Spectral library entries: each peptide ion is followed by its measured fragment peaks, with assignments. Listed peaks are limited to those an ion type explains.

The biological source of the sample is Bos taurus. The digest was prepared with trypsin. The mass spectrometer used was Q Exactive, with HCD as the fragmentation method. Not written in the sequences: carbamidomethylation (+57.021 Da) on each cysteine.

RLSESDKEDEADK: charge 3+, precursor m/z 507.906
147.112 / 38 y1
262.139 / 18 y2
462.224 / 26 y4
486.267 / 25 b4
501.904 / 39 precursor-H2O³⁺
530.749 / 22 b9²⁺
688.317 / 100 b6
706.288 / 30 y6
Est. probability: 0.99

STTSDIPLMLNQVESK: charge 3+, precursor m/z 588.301
147.113 / 52 y1
161.092 / 27 a2
171.077 / 17 b2-H2O
189.087 / 36 b2
234.144 / 24 y2
304.114 / 33 internal TSD
363.185 / 24 y3
462.257 / 22 y4
474.185 / 27 b5-H2O
487.229 / 16 internal MLNQ
492.192 / 20 b5
579.810 / 29 y10²⁺
590.316 / 27 y5
605.273 / 25 b6
704.360 / 100 y6
779.399 / 26 y14-NH3²⁺
817.444 / 82 y7
948.479 / 62 y8
1061.556 / 21 y9
1158.608 / 32 y10
1369.717 / 20 y12-NH3
Est. probability: 0.99

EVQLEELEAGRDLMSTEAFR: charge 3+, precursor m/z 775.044
175.119 / 27 y1
201.123 / 86 a2
229.118 / 39 b2
339.166 / 79 b3-H2O
357.176 / 28 b3
677.335 / 24 y12²⁺
693.331 / 37 y6-NH3
710.340 / 33 y6
741.848 / 44 y13²⁺
798.398 / 37 y14²⁺
841.398 / 22 y7
862.913 / 64 y15²⁺
918.436 / 25 y16-H2O²⁺
927.446 / 100 y16²⁺
983.986 / 87 y17²⁺
1039.497 / 43 y18-NH3²⁺
1048.007 / 51 y18²⁺
Est. probability: 0.99

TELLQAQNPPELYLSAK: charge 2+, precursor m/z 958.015
147.112 / 15 y1
213.087 / 19 b2-H2O
231.097 / 20 b2
305.182 / 16 y3
344.182 / 19 b3
656.357 / 20 b6
1017.551 / 100 y9
1131.604 / 39 y10
1330.686 / 22 y12
Est. probability: 0.99

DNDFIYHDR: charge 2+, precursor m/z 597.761
175.119 / 85 y1
230.078 / 24 b2
345.104 / 58 b3
427.206 / 31 y3
464.177 / 16 a4
492.173 / 16 b4
590.270 / 100 y4
703.354 / 58 y5
850.426 / 41 y6
965.451 / 44 y7
Est. probability: 0.99